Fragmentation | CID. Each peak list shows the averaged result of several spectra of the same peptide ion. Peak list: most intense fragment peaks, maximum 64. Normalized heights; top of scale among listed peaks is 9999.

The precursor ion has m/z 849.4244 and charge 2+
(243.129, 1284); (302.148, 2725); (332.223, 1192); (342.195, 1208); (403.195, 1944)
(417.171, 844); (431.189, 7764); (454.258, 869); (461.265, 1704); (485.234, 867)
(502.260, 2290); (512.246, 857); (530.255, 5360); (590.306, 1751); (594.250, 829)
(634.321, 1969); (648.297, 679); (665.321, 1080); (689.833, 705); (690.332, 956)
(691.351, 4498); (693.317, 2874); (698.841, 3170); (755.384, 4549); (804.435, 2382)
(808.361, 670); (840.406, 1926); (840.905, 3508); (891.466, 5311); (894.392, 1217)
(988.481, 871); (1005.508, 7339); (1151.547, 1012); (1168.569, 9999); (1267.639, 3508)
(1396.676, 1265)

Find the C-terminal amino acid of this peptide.
Lysine (K).

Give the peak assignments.
332.223 (y3), 461.265 (y4), 590.306 (y5), 691.351 (y6), 804.435 (y7), 891.466 (y8), 1005.508 (y9), 1168.569 (y10), 1267.639 (y11), 634.321 (y11(2+)), 1396.676 (y12), 698.841 (y12(2+)), 755.384 (y13(2+)), 302.148 (b3), 431.189 (b4), 530.255 (b5), 693.317 (b6), 894.392 (b8), 988.481 (y9-17), 1151.547 (y10-17), 689.833 (y12-18(2+)), 690.332 (y12-17(2+)), 512.246 (b5-18), 403.195 (a4), 502.260 (a5), 665.321 (a6), 840.406 (parent-18(2+)), 840.905 (parent-17(2+)), 243.129 (internal-LE), 342.195 (internal-LEV)

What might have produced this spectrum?
GMLEVYNSLTEEGKK
Confidence: secure